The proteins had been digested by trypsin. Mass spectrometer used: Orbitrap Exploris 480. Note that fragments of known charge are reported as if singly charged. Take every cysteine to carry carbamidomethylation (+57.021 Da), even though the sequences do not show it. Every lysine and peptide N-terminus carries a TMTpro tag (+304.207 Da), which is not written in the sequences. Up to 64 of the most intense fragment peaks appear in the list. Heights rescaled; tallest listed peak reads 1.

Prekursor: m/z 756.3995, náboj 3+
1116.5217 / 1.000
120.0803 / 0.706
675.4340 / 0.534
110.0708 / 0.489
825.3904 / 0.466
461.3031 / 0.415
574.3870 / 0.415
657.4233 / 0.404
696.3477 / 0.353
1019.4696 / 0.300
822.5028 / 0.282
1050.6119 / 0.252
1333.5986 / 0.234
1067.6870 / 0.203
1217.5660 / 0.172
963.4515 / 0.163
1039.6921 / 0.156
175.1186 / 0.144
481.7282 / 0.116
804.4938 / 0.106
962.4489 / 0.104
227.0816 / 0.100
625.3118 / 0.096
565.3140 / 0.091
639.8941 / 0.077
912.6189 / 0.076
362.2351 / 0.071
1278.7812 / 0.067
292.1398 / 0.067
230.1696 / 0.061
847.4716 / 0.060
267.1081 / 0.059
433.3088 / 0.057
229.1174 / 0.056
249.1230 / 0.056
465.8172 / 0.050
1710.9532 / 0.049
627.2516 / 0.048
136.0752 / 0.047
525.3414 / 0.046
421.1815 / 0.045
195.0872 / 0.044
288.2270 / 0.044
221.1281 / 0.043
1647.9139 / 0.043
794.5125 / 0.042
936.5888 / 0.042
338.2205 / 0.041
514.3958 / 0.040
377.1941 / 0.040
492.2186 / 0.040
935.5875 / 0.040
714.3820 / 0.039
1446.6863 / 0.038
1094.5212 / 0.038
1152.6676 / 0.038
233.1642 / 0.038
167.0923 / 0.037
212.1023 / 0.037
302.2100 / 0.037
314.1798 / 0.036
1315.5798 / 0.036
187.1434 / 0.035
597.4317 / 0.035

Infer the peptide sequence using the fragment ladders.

In neutral form, the 3+ precursor at m/z 756.3995 has a mass of 2266.177 Da.

y series, C-terminal residue first, counted from water plus a proton (19.018):
y1 175.1186: +156.1008 = R
y3 377.1941: +202.0755 = a gap, perhaps A + M, or D + S, or T + T
y5 625.3118: +248.1177 = a gap, perhaps F + T
y6 696.3477: +71.0359 = A
y7 825.3904: +129.0427 = E
y8 962.4489: +137.0585 = H
y9 1019.4696: +57.0207 = G
y10 1116.5217: +97.0521 = P
y11 1217.5660: +101.0443 = T
From the final y ion to the full peptide (MH+): 1049.62 = a gap, not read here

b ladder, read from the N-terminal end, beginning with a proton (1.007):
b1 362.2351: +361.2278 = G with the terminal +304.21
b2 461.3031: +99.0680 = V
b3 574.3870: +113.0839 = L/I
b4 675.4340: +101.0470 = T
b5 822.5028: +147.0688 = F
b6 935.5875: +113.0847 = L/I
b7 1050.6119: +115.0244 = D

Together the steps give GVLTFLDTPGHEA<248.1177><202.0755>R, with each open stretch written as its mass. Leu and Ile weigh the same, so both are written L.

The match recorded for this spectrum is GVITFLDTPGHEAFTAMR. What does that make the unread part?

FT accounts for the 248.1177 gap (calc. 248.116).
AM accounts for the 202.0755 gap (calc. 202.078).
Whole peptide: calculated 2266.174 Da, measured 2266.177.

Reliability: near certain
Peak identities:
* 110.07 = Imm-H
* 120.08 = Imm-F
* 167.09 = int(GH-CO)
* 175.12 = y(1)
* 195.09 = int(GH)
* 221.13 = int(TF-CO)
* 229.12 = int(LD)
* 249.12 = int(TF)
* 267.11 = int(HE)
* 292.14 = int(PGH)
* 362.24 = b(1)
* 377.19 = y(3)
* 421.18 = int(PGHE)
* 433.31 = a(2)
* 461.30 = b(2)
* 481.73 = y(8) 2+
* 492.22 = int(PGHEA)
* 574.39 = b(3)
* 625.31 = y(5)
* 657.42 = b(4)-H2O
* 675.43 = b(4)
* 696.35 = y(6)
* 794.51 = a(5)
* 804.49 = b(5)-H2O
* 822.50 = b(5)
* 825.39 = y(7)
* 935.59 = b(6)
* 936.59 = b(6) iso1
* 962.45 = y(8)
* 1019.47 = y(9)
* 1050.61 = b(7)
* 1116.52 = y(10)
* 1217.57 = y(11)
* 1315.58 = y(12)-NH3